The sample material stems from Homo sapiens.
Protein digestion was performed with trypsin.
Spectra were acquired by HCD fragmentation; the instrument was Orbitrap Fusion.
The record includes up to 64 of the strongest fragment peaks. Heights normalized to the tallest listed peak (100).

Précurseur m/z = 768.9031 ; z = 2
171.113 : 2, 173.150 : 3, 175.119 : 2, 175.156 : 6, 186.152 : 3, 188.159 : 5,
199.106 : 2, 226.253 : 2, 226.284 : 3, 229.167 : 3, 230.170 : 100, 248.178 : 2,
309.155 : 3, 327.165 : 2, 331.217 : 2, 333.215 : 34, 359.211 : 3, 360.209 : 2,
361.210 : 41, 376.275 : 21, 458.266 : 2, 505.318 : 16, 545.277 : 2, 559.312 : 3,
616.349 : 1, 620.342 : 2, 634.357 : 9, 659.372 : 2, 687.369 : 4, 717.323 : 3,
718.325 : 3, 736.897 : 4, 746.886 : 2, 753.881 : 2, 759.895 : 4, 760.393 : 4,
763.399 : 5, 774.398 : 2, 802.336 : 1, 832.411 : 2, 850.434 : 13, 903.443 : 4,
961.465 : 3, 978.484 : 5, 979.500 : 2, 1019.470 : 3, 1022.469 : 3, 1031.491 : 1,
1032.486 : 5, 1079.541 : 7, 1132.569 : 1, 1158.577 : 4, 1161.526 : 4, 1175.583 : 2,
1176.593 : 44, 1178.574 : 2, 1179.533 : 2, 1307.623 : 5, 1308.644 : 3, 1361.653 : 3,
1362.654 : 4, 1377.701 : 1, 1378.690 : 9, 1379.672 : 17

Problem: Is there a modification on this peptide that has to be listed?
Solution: Yes, a TMT 6/10/11-plex tag on the N-terminus and a TMT 6/10/11-plex tag on K9.

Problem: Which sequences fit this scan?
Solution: (tmt)-MPTQSEEEK(tmt) - firm

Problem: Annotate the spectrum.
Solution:
- 171.113: int. PT-CO
- 199.106: int. PT
- 230.170: whole tag
- 309.155: int. PTQ-H2O
- 327.165: int. PTQ
- 333.215: a1
- 361.210: b1
- 376.275: y1
- 458.266: b2
- 505.318: y2
- 559.312: b3
- 616.349: y3-H2O
- 634.357: y3
- 659.372: a4
- 687.369: b4
- 759.895: p-H2O^2
- 760.393: p-NH3^2
- 763.399: y4
- 774.398: b5
- 850.434: y5
- 903.443: b6
- 961.465: y6-NH3
- 978.484: y6
- 1032.486: b7
- 1079.541: y7
- 1158.577: y8-H2O
- 1161.526: b8
- 1176.593: y8

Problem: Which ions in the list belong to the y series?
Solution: y1, y2, y3, y4, y5, y6, y7 and y8.